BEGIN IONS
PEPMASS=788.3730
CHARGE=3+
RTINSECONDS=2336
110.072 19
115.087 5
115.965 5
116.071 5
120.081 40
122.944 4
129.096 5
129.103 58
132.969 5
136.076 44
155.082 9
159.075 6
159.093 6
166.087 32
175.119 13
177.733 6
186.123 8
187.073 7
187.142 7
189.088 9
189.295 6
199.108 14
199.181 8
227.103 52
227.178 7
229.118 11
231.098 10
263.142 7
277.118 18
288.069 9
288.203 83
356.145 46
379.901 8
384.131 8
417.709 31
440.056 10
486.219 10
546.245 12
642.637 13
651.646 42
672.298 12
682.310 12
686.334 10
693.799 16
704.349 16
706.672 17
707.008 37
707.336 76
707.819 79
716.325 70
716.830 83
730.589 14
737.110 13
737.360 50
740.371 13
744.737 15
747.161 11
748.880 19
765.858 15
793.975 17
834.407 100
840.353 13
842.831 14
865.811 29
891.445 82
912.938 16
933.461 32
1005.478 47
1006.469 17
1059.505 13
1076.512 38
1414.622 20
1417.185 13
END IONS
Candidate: TSTSDLVEVPEEANGPGGGYDLR
How sure: 99%
Runners-up: none
Chemical formula: C99H155N27O40 | Theoretical neutral mass: 2362.0925 Da | Precursor error: +2.0 ppm | Backbone bonds with an ion: 10 of 22 | Protein: SH3 and cysteine-rich domain-containing protein (STAC, Q99469) | Protein's organism: Homo sapiens | Residues whose order the peaks leave open: T1-S2, T3-V7, P10-E12, N14-G15, G17-D21
What each peak is: 834.407 y8 | 716.830 y14²⁺ iso1 | 288.203 y2 | 707.819 y14-NH3²⁺ | 716.325 y14²⁺ | 227.103 internal PE | 737.360 y7 | 1005.478 y10 | 356.145 internal PEE | 136.076 imm(Y) | 1076.512 y11 | 417.709 y8²⁺ | 1414.622 y14-NH3 | 704.349 b7 | 765.858 y15²⁺ | 199.108 internal PE-CO | 175.119 y1 | 229.118 internal DL | 686.334 b7-H2O | 155.082 internal GP | 189.088 b2

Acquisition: Source organism: Homo sapiens. The proteins underwent trypsin digestion. Which fragmentation method? HCD.